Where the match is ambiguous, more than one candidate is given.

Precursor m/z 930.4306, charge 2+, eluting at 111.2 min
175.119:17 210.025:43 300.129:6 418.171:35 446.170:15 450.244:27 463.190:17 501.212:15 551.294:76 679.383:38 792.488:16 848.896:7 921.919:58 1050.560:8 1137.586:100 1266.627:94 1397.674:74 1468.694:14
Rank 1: YGGNAMESEELKTGFAR
Estimated probability: 99%
Runners-up: none found
Modified residues: none
Elemental formula: C79H122N22O28S
Precursor mass error: -2.9 ppm
Explained intensity: 86%
Bonds covered: 11 of 16
Taxon: Pseudomonas putida
Measured neutral mass: 1858.847 Da
Interpreted peaks: 175.119: y1; 450.244: y4; 551.294: y5; 679.383: y6; 792.488: y7; 1050.560: y9; 1137.586: y10; 1266.627: y11; 1397.674: y12; 1468.694: y13; 848.896: y16^2; 463.190: b5; 446.170: b5-NH3; 921.919: precursor-NH3^2; 300.129: int GGNA

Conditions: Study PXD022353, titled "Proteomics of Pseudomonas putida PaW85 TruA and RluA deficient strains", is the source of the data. The specimen is from Pseudomonas putida KT2440. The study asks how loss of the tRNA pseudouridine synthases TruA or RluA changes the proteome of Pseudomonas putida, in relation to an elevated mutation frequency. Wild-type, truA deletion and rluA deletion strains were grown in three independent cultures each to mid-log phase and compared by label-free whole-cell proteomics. The sample: strain: PaW85 (KT2440 isogenic); material: whole cells; genotype: wild type; medium: M9 glucose + casamino acids; time: mid-log phase. Protease for the digest: trypsin. Recorded on LTQ Orbitrap XL.